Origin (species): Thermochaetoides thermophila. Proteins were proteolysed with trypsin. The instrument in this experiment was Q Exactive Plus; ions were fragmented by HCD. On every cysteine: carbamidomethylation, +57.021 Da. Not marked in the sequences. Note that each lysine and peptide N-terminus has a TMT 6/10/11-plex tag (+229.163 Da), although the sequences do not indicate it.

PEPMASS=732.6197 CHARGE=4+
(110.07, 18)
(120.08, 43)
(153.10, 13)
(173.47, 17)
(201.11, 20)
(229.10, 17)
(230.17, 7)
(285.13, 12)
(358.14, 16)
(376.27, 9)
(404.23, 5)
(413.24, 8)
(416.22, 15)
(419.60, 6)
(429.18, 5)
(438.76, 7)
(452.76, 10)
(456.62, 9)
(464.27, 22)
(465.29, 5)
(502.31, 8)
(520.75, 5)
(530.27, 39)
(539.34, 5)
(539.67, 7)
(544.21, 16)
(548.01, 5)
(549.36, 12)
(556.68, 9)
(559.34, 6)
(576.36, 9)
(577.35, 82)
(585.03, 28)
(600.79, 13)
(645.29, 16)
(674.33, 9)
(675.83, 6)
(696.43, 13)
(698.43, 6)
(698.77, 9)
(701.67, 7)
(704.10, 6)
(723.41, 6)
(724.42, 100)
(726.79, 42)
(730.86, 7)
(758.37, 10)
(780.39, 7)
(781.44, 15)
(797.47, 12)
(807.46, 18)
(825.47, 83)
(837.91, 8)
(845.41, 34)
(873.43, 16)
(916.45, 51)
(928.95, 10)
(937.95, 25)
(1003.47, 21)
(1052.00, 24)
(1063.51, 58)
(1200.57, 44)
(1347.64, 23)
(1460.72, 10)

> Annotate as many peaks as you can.
416.22 y4, 530.27 y5 +N, 645.29 y6 +D, 758.37 y7 +L, 845.41 y8 +S, 916.45 y9 +A, 1063.51 y10 +F, 1200.57 y11 +H, 600.79 y11(2+), 1347.64 y12 +F, 674.33 y12(2+), 1460.72 y13 +L, 730.86 y13(2+), 780.39 y14(2+) +V, 837.91 y15(2+) +D, 873.43 y16(2+) +A, 937.95 y17(2+) +E, 1003.47 y18(2+) +M, 1052.00 y19(2+) +P, 701.67 y19(3+), 464.27 b2 +FS, 577.35 b3 +L, 724.42 b4 +F, 825.47 b5 +T, 928.95 y17-18(2+), 559.34 b3-18, 807.46 b5-18, 549.36 a3, 696.43 a4, 797.47 a5, 201.11 internal PM-28, 229.10 internal PM, 285.13 internal FH, 358.14 internal PME, 429.18 internal PMEA, 544.21 internal PMEAD, 110.07 H immonium, 120.08 F immonium, 230.17 cleaved tag

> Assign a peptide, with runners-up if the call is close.
FSLFTPMEADVLFHFASLDNPSGR, probability 0.99

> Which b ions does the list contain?
b2, b3, b4 and b5.

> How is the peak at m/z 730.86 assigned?
The annotation at m/z 730.86 is y13(2+), which stands for the last 13 residues (LFHFASLDNPSGR), charge 2+.

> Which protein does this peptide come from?
Mitochondrial aspartate-glutamate transporter AGC1 (CTHT_0052990, G0SDU1, Chaetomium thermophilum), residues 280 to 303.